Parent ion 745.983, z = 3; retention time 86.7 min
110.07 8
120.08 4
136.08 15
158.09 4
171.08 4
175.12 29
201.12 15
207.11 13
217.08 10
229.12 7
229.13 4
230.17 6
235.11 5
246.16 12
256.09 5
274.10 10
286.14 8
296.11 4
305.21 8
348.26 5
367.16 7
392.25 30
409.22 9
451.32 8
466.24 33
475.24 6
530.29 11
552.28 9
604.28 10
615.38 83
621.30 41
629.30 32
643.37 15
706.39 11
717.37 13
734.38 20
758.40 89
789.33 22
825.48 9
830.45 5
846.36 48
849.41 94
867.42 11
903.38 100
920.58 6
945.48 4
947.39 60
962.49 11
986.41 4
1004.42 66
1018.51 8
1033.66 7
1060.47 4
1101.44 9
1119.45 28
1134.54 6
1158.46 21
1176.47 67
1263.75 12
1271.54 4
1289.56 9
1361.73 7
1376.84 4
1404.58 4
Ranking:
1. [+304.2071]-SC[+57.0215]S[+79.9663]LDLGDTGGC[+57.0215]YGYAR (99%)
Elemental formula: C83[13C]7H140N23[15N]2O35PS2 | Monoisotopic mass: 2234.9298 Da | Cleavages seen: 15 of 16 | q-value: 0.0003 | Protein match: Leucine-rich repeat and fibronectin type-III domain-containing protein 4 (Lrfn4, D4ABX8) | Stretches of unproven order: S3-L4
Fragment annotation:
110.07 8 ?
120.08 4 ?
136.08 15 immonium Y
158.09 4 y(1)-NH3
171.08 4 ?
175.12 29 y(1)
201.12 15 int(LD-CO)
207.11 13 int(YA-CO)
217.08 10 int(DT)
229.12 7 int(LD)
229.13 4 y(2)-NH3
230.17 6 ?
235.11 5 int(YA)
246.16 12 y(2)
256.09 5 int(GDT-H2O)
274.10 10 int(GDT)
286.14 8 int(DLG)
296.11 4 ?
305.21 8 intact tag
348.26 5 ?
367.16 7 ?
392.25 30 b(1)
409.22 9 y(3)
451.32 8 ?
466.24 33 y(4)
475.24 6 ?
530.29 11 ?
552.28 9 b(2)
604.28 10 ?
615.38 83 ?
621.30 41 b(3)-H3PO4
629.30 32 y(5)
643.37 15 ?
706.39 11 ?
717.37 13 ?
734.38 20 b(4)-H3PO4
758.40 89 ?
789.33 22 y(6)
825.48 9 ?
830.45 5 ?
846.36 48 y(7)
849.41 94 b(5)-H3PO4
867.42 11 ?
903.38 100 y(8)
920.58 6 ?
945.48 4 ?
947.39 60 b(5)
962.49 11 b(6)-H3PO4
986.41 4 y(9)-H2O
1004.42 66 y(9)
1018.51 8 ?
1033.66 7 ?
1060.47 4 b(6)
1101.44 9 y(10)-H2O
1119.45 28 y(10)
1134.54 6 b(8)-H3PO4
1158.46 21 y(11)-H2O
1176.47 67 y(11)
1263.75 12 ?
1271.54 4 y(12)-H2O
1289.56 9 y(12)
1361.73 7 ?
1376.84 4 ?
1404.58 4 y(13)

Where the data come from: Source species: Rattus norvegicus. Sample details: material: hippocampus; time: aged (70 weeks old at start); extract: phosphopeptide enrichment; tmt mix: ethanol gavage and water gavage rats; fraction: 5. Enzyme used for proteolysis: trypsin. Measurements were performed with Q Exactive HF as the instrument.